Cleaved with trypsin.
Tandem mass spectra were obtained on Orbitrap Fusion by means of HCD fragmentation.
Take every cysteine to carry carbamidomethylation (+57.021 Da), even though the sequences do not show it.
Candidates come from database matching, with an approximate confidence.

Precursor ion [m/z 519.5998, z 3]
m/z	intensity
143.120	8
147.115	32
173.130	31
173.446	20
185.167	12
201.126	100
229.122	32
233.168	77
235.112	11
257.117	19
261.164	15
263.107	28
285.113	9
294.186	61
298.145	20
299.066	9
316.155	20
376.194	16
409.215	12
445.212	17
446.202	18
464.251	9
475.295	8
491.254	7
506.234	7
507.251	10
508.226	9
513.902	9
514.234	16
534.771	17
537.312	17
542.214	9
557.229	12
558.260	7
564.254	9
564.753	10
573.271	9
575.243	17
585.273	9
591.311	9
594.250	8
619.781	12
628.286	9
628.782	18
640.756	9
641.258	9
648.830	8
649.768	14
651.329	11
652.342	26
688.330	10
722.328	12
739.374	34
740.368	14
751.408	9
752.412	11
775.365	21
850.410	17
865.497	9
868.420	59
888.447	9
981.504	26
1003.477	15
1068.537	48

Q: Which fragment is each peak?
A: {"147.12": "y1", "294.19": "y2", "409.22": "y3", "537.31": "y4", "652.34": "y5", "739.37": "y6", "868.42": "y7", "981.50": "y8", "491.25": "y8²⁺", "1068.54": "y9", "534.77": "y9²⁺", "591.31": "y10²⁺", "648.83": "y11²⁺", "261.16": "b2", "376.19": "b3", "850.41": "y7-H2O", "233.17": "a2", "173.13": "internal-LS-CO", "201.13": "internal-LS", "229.12": "internal-DL", "235.11": "internal-FD-CO", "263.11": "internal-FD", "298.15": "internal-DLS-H2O", "316.16": "internal-DLS", "506.23": "internal-DKDF"}

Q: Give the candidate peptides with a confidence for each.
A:
- LFDLSIESDKDFK (confidence 99%)

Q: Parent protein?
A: Heptosyltransferase (HMPREF0397_0426, D5RB41), residues 161 to 173.

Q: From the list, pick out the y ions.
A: y1, y2, y3, y4, y5, y6, y7, y8, y9, y10 and y11.